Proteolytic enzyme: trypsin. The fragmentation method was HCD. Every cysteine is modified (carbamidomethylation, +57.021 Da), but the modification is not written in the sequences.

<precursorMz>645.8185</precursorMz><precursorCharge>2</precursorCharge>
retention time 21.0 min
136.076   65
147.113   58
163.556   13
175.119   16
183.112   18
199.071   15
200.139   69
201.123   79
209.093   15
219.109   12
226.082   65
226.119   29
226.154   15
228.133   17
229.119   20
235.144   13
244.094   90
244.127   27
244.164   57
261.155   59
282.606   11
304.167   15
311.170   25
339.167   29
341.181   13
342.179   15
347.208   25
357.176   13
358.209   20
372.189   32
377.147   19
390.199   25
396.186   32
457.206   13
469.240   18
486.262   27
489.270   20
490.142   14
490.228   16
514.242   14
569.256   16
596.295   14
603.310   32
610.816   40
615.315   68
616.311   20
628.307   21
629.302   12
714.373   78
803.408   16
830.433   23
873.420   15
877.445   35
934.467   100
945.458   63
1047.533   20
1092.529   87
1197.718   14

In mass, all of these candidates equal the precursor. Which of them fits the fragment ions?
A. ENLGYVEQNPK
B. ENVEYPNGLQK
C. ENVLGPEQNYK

ENLGYVEQNPK, option A. The matched b and y ions number 11 for A, 3 for B and 3 for C.

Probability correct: 99%
Fragment assignments: y1 at 147.113, y2 at 244.164, y3 at 358.209, y4 at 486.262, y5 at 615.315, y6 at 714.373, y7 at 877.445, y8 at 934.467, y9 at 1047.533, b2 at 244.094, b3 at 357.176, y2-H2O at 226.154, y3-NH3 at 341.181, y4-NH3 at 469.240, b2-H2O at 226.082, b3-H2O at 339.167, b4-H2O at 396.186, NL-CO internal at 200.139, VE-CO internal at 201.123, NL internal at 228.133, VE internal at 229.119, immonium Y at 136.076